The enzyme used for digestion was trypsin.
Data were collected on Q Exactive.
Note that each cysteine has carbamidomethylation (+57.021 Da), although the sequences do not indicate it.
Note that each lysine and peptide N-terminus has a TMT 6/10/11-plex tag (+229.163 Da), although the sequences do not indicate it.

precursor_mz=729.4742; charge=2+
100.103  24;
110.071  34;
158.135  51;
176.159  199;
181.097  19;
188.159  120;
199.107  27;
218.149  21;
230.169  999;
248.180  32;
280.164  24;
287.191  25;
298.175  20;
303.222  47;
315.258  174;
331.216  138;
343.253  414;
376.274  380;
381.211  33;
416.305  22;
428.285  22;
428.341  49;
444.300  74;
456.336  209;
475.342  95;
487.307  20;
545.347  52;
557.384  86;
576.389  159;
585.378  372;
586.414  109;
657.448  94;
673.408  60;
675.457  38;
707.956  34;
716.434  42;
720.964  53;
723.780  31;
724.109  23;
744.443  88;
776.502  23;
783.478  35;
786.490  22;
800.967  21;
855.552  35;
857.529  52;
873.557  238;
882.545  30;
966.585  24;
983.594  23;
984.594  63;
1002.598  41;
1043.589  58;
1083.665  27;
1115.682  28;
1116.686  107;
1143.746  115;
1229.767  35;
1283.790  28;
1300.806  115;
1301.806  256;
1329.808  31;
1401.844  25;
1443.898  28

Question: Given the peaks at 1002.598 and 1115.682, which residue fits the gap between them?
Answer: With a residue mass of 113.084, leucine or isoleucine (L/I) matches the gap of 113.084.

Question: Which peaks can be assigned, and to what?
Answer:
m/z 376.27: y1
m/z 475.34: y2
m/z 576.39: y3
m/z 675.46: y4
m/z 776.50: y5
m/z 873.56: y6
m/z 1002.60: y7
m/z 1115.68: y8
m/z 343.25: b1
m/z 456.34: b2
m/z 585.38: b3
m/z 783.48: b5
m/z 882.55: b6
m/z 983.59: b7
m/z 657.45: y4-H2O
m/z 855.55: y6-H2O
m/z 984.59: y7-H2O
m/z 315.26: a1
m/z 428.34: a2
m/z 557.38: a3
m/z 181.10: internal PT-H2O
m/z 199.11: internal PT
m/z 280.16: internal PTV-H2O
m/z 298.18: internal PTV
m/z 230.17: whole tag

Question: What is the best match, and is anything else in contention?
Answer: LLEPTVTVK
Conf.: very likely

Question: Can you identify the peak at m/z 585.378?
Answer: Assignment for m/z 585.378: b3, i.e. the first 3 residues (LLE), charge 1+.

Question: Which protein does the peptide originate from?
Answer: Ubiquinone biosynthesis monooxygenase COQ6, mitochondrial (NEMVEDRAFT_v1g182839, A7RWT5), residues 159 to 167.